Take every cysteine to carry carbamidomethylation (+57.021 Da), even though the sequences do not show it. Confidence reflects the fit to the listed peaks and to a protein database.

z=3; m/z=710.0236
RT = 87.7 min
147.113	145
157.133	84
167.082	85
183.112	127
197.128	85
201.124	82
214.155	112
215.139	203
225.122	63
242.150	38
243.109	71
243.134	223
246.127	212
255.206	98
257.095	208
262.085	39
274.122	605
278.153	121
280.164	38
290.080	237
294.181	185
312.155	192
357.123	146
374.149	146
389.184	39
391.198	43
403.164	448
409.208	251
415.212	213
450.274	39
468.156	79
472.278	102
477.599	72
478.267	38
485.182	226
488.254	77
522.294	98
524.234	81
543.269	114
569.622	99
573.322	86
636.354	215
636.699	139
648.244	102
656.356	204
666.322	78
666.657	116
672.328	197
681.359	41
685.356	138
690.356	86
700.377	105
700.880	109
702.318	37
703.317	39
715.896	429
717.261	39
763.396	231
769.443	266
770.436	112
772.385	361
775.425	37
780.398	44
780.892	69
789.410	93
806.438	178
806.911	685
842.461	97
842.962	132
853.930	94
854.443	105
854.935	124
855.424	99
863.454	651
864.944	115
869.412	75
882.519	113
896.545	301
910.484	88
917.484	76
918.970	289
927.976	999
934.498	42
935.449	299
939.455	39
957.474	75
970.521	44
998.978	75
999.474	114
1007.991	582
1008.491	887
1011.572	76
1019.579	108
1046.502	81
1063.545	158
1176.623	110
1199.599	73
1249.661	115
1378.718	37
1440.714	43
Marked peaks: [(147.113, "y1"), (278.153, "y2"), (415.212, "y3"), (543.269, "y4"), (656.356, "y5"), (769.443, "y6"), (882.519, "y7"), (1019.579, "y8"), (1249.661, "y10"), (1378.718, "y11"), (763.396, "y12++"), (806.911, "y13++"), (863.454, "y14++"), (927.976, "y15++"), (1007.991, "y16++"), (672.328, "y16+++"), (274.122, "b2"), (403.164, "b3"), (854.443, "y14-H2O++"), (854.935, "y14-NH3++"), (918.970, "y15-H2O++"), (998.978, "y16-H2O++"), (999.474, "y16-NH3++"), (246.127, "a2"), (183.112, "int LS-H2O"), (201.124, "int LS"), (214.155, "int LQ-CO"), (215.139, "int EL-CO"), (225.122, "int EL-H2O"), (242.150, "int LQ"), (243.134, "int EL"), (262.085, "int CE-CO"), (290.080, "int CE"), (1008.491, "y16++ 13C")]
Proposed peptide: ICELSFETEHILLQHMK
Confidence: 0.99
Modifications: only the fixed ones; Calculated monoisotopic mass: 2127.0493 Da; Backbone bonds with an ion: 15 of 16; Source protein: Zinc finger protein 280C (ZNF280C, Q8ND82); Residues: 387-403; Precursor neutral mass: 2127.049 Da

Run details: The specimen is from Homo sapiens. Sample conditions: strain: U2OS; treatment: hydroxyurea; time: 24 h; extract: His10-SUMO-2 conjugate purification (denaturing). The protease used was trypsin. Fragmented using HCD.